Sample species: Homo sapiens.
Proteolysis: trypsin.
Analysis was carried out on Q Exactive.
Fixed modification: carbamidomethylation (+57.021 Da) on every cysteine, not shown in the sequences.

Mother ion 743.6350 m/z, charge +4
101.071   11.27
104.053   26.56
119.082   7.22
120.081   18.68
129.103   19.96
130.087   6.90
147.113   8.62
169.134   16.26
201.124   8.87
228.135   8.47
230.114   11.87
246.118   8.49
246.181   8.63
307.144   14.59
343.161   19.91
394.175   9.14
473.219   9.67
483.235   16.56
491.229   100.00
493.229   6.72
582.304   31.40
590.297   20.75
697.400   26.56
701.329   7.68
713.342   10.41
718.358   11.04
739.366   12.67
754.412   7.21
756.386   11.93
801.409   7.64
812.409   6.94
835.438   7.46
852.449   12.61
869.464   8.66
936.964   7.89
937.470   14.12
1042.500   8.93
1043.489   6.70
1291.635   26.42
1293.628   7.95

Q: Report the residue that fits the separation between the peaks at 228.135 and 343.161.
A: That is a gap of 115.026, so it matches aspartate (D) (residue mass 115.027).

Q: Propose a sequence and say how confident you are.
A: LNDLNSVLVMPTFHVPFTDLQVPSCK (confident)

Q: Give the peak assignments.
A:
| m/z | ion |
|---|---|
| 101.071 | imm. Q |
| 104.053 | imm. M |
| 120.081 | imm. F |
| 129.103 | y1-18 |
| 130.087 | y1-17 |
| 147.113 | y1 |
| 228.135 | b2 |
| 246.118 | y4^2 |
| 307.144 | y2 |
| 343.161 | b3 |
| 394.175 | y3 |
| 473.219 | y4-18 |
| 483.235 | int PTFH |
| 491.229 | y4 |
| 582.304 | int PTFHV |
| 590.297 | y5 |
| 701.329 | y6-17 |
| 718.358 | y6 |
| 756.386 | b7 |
| 801.409 | y21^3 |
| 852.449 | b8-17 |
| 869.464 | b8 |
| 936.964 | y16^2 |
| 937.470 | y16^2 13C |
| 1291.635 | y11 |

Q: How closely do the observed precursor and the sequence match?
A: m/z (calc) = 743.6319; error = +4.2 ppm.

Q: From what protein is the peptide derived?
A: Apolipoprotein B-100 (APOB, P04114), residues 3737 to 3762.

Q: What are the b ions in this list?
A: b2, b3, b7 and b8.

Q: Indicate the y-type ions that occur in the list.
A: y1, y2, y3, y4, y5, y6, y11, y16 and y21.